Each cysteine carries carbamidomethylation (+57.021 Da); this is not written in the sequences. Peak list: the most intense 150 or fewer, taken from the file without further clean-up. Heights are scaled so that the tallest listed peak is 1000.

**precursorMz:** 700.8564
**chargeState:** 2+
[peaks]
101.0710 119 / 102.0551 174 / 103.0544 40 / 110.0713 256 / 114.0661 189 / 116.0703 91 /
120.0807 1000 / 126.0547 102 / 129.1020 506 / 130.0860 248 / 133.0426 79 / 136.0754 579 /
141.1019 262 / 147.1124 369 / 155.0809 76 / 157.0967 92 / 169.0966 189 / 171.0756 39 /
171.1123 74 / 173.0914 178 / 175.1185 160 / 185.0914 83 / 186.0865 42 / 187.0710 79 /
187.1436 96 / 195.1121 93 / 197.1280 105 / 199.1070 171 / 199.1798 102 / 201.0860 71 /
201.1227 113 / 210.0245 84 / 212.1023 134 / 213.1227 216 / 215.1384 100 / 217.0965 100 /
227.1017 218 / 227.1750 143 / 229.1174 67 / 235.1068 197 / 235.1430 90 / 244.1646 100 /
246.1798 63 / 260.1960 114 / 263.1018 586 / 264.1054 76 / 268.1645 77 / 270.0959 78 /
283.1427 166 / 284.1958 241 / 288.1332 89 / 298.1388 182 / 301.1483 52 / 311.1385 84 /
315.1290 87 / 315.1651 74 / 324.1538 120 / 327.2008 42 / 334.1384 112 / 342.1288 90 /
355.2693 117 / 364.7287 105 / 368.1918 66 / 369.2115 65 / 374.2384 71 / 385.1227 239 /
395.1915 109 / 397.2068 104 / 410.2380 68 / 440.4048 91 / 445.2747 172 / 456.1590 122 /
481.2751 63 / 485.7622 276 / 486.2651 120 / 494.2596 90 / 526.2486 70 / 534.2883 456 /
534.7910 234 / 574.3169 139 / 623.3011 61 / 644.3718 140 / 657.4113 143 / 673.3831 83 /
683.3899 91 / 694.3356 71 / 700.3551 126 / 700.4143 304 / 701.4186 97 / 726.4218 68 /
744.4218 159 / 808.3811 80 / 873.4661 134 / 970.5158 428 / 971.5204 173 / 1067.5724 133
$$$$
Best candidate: FDAPPEAVEANLK
Probability: 0.99
Elemental formula: C63H97N15O21; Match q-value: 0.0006; Observed mass: 1399.698 Da; Cleavage: one end was not made by the enzyme
Fragment ions:
120.08	imm. F
263.10	b2
129.10	y1-H2O
534.29	y10++
970.52	y9
147.11	y1
485.76	y9++
130.09	y1-NH3
534.79	y10++ M+1
235.11	a2
298.14	internal-PEA
102.06	imm. E
971.52	y9 M+1
445.27	y4
744.42	y7
574.32	y5
873.47	y8
1067.57	y10
486.27	y9++ M+1
324.15	internal-PPE
260.20	y2
334.14	b3
395.19	internal-APPE
397.21	internal-PEAV
494.26	internal-PPEAV
315.13	internal-EAN
673.38	y6
264.11	b2 M+1
374.24	y3
526.25	internal-PEAVE
623.30	internal-PPEAVE

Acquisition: Sample organism: Rattus norvegicus. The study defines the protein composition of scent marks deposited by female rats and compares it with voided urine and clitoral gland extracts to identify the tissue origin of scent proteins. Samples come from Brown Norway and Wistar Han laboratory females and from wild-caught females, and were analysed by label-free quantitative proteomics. Recorded for this sample: method: nanoLC-MS/MS, data-dependent acquisition, label-free. Peptides were produced with trypsin as the protease.